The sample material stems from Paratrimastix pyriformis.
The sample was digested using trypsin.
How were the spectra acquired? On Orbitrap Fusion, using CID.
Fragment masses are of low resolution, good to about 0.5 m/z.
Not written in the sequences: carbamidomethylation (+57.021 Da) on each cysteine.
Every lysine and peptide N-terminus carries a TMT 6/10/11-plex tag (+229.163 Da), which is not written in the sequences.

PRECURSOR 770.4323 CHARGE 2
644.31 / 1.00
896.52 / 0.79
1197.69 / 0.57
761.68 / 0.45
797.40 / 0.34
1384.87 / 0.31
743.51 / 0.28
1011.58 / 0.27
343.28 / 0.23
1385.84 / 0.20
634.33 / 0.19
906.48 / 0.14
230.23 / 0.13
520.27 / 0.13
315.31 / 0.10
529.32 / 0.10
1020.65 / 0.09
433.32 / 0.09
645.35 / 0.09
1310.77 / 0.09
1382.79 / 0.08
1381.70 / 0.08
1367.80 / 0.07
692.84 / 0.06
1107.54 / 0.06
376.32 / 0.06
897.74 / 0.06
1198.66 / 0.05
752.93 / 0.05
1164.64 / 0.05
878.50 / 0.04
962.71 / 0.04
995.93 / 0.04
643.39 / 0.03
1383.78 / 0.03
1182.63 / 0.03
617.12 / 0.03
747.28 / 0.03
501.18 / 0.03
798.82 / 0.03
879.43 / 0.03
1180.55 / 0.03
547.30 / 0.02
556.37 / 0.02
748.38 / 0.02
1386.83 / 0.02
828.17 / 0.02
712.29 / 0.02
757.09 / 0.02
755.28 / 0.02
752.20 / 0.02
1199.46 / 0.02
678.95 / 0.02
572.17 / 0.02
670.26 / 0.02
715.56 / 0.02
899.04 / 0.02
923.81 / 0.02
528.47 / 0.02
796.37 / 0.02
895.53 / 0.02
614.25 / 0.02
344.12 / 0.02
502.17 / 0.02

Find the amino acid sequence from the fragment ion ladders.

The neutral mass calculated from the precursor m/z 770.4323 and charge 2+ is 1538.850 Da.

y series from the C-terminal end, starting value H2O + H+ (19.018):
y1 376.32: +357.30 = K(+229.16)
y2 433.32: +57.00 = G
y3 520.27: +86.95 = S
y4 634.33: +114.06 = N
y5 797.40: +163.07 = Y
y6 896.52: +99.12 = V
y7 1011.58: +115.06 = D
y8 1197.69: +186.11 = W
End of the y ladder to MH+: 342.17 = L/I with the terminal +229.16

b series | from N-terminus | start H+ (1.007):
b1 343.28: +342.27 = L/I with the terminal +229.16
b2 529.32: +186.04 = W
b3 644.31: +114.99 = D
b4 743.51: +99.20 = V
b5 906.48: +162.97 = Y
b6 1020.65: +114.17 = N
b7 1107.54: +86.89 = S
b8 1164.64: +57.10 = G
From the last b ion to the whole peptide (MH+ - H2O): 357.21 = K(+229.16)

Matched to IWDVYNSGK, 1538.850 Da calc. The mass differences alone cannot distinguish L from I.

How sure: 0.99
Annotated peaks: a1 at 315.31, b1 at 343.28, y1 at 376.32, y2 at 433.32, y3 at 520.27, b2 at 529.32, y4 at 634.33, b3 at 644.31, b3 M+1 at 645.35, b4 at 743.51, p-18^2+ at 761.68, y5 at 797.40, y6 at 896.52, b5 at 906.48, y7 at 1011.58, b6 at 1020.65, b7 at 1107.54, b8 at 1164.64, y8-17 at 1180.55, y8 at 1197.69, y8 M+1 at 1198.66